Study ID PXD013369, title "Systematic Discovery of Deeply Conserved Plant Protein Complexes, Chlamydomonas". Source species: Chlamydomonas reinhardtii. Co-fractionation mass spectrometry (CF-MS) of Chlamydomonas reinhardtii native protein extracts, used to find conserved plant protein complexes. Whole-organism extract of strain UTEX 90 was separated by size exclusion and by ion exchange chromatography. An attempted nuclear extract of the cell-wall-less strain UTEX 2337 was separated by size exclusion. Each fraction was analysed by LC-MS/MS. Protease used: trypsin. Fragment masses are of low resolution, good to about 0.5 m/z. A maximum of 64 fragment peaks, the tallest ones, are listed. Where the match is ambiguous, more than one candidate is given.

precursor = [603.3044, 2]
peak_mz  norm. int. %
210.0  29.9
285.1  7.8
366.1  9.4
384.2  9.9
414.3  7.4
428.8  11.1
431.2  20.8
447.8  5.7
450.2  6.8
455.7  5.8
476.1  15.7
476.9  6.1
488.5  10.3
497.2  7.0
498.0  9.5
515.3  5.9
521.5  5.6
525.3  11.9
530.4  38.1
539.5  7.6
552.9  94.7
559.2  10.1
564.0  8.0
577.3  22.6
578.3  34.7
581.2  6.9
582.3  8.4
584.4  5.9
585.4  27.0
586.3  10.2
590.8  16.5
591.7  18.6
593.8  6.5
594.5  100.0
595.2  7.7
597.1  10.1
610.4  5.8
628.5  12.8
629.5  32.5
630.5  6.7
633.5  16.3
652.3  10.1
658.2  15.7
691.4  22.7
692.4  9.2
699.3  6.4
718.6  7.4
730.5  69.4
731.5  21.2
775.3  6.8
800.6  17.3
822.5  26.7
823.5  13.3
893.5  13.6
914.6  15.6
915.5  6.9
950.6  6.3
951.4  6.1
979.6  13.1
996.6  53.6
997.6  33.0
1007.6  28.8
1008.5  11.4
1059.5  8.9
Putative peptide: TPGGAMLGATAMK, probability 99%
From protein: RAP domain-containing protein (CHLRE_09g389541v5, A0A2K3DE07); Organism: Chlamydomonas reinhardtii; Stretches of unproven order: G8-A9, T10-M12
Marked peaks: 594.5 -> parent-H2O++, 552.9 -> y12++, 578.3 -> y6+, 1007.6 -> y11+, 822.5 -> y8+, 691.4 -> y7+, 893.5 -> y9+, 823.5 -> y8+ M+1, 628.5 -> b7+, 1008.5 -> y11+ M+1, 384.2 -> b5+, 366.1 -> b5-H2O+, 692.4 -> y7+ M+1, 1059.5 -> b12+, 285.1 -> a4+, 497.2 -> b6-H2O+, 450.2 -> y4+, 950.6 -> y10+, 515.3 -> b6+, 610.4 -> b7-H2O+